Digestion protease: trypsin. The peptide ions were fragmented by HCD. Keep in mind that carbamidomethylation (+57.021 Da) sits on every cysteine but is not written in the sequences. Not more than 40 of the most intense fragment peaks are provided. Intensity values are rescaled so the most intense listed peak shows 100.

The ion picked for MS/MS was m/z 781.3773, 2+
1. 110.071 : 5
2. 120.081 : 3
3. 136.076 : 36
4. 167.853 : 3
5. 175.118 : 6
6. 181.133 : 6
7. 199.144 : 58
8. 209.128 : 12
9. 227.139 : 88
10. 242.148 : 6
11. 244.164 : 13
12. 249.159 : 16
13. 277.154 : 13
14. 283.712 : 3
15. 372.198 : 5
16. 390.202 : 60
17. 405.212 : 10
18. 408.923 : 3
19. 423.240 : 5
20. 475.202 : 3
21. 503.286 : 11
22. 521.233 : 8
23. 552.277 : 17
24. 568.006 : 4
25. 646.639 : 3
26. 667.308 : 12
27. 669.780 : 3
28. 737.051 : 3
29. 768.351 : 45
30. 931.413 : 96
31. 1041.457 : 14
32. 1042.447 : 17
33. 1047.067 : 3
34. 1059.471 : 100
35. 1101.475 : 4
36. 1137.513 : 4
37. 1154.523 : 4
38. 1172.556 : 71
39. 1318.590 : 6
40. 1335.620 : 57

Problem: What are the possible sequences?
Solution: [Acetyl]-ALYLQYTDETFR
Confidence: 99%

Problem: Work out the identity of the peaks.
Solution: 175.118 (y(1)); 552.277 (y(4)); 667.308 (y(5)); 768.351 (y(6)); 931.413 (y(7)); 1059.471 (y(8)); 1172.556 (y(9)); 1335.620 (y(10)); 227.139 (b(2)); 390.202 (b(3)); 503.286 (b(4)); 1041.457 (y(8)-H2O); 1042.447 (y(8)-NH3); 521.233 (y(8)-H2O²⁺); 1318.590 (y(10)-NH3); 209.128 (b(2)-H2O); 199.144 (a(2)); 242.148 (internal LQ); 249.159 (internal LY-CO); 277.154 (internal LY); 405.212 (internal YLQ); 120.081 (Imm-F); 136.076 (Imm-Y)